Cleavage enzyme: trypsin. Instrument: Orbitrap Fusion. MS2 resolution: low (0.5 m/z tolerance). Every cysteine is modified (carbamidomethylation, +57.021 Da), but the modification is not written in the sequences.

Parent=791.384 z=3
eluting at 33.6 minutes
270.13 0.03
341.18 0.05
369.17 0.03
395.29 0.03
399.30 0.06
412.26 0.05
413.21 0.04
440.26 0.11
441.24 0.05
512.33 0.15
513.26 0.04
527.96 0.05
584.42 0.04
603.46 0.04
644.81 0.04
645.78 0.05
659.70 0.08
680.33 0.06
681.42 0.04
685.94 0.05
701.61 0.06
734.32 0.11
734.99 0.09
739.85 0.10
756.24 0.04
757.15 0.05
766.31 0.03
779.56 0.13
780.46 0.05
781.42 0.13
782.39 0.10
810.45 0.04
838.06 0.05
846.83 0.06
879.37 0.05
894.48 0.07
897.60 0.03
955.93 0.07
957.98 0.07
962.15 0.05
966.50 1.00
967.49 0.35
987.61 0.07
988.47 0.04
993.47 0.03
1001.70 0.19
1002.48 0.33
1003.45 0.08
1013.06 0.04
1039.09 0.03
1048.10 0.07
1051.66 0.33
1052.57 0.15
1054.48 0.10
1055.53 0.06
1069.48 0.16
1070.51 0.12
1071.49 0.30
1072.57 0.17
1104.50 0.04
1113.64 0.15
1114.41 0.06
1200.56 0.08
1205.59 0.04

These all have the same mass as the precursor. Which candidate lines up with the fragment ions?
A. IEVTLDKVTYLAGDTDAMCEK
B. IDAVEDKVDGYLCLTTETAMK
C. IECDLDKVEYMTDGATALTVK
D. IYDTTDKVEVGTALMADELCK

Option B: IDAVEDKVDGYLCLTTETAMK.

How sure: high
Labelled peaks: [(680.33, "y(6)"), (781.42, "y(7)"), (894.48, "y(8)"), (1054.48, "y(9)"), (584.42, "y(10)²⁺"), (987.61, "y(17)²⁺"), (399.30, "b(4)"), (1205.59, "b(11)"), (603.46, "b(11)²⁺"), (739.85, "b(13)²⁺"), (897.60, "b(16)²⁺"), (962.15, "b(17)²⁺"), (1048.10, "b(19)²⁺"), (1113.64, "b(20)²⁺"), (681.42, "y(6) isotope"), (1055.53, "y(9) isotope")]